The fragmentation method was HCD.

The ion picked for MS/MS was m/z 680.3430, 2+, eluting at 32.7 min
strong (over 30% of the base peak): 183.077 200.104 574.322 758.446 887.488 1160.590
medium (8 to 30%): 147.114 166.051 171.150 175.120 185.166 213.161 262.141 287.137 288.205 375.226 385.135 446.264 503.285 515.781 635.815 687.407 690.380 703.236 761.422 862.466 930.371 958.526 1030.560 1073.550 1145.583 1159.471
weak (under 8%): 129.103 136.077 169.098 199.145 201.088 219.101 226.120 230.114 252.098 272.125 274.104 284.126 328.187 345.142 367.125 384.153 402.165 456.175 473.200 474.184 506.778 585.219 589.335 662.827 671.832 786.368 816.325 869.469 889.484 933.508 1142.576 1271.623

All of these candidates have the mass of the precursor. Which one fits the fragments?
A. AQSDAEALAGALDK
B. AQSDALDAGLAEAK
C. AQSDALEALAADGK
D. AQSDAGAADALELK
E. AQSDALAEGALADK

(A)

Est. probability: 0.99
Assignments: 147.114 y_1 +K | 262.141 y_2 +D | 375.226 y_3 +L | 446.264 y_4 +A | 503.285 y_5 +G | 574.322 y_6 +A | 687.407 y_7 +L | 758.446 y_8 +A | 887.488 y_9 +E | 958.526 y_10 +A | 1073.550 y_11 +D | 1160.590 y_12 +S | 200.104 b_2 +AQ | 287.137 b_3 +S | 402.165 b_4 +D | 473.200 b_5 +A | 786.368 b_8 +EAL | 129.103 y_1-H2O | 869.469 y_9-H2O | 1142.576 y_12-H2O | 1271.623 y_13-NH3 | 635.815 y_13-H2O²⁺ | 183.077 b_2-NH3 | 384.153 b_4-H2O | 385.135 b_4-NH3 | 456.175 b_5-NH3 | 585.219 b_6-NH3 | 671.832 prec-NH3²⁺ | 201.088 AE internal | 272.125 AEA internal | 274.104 SDA internal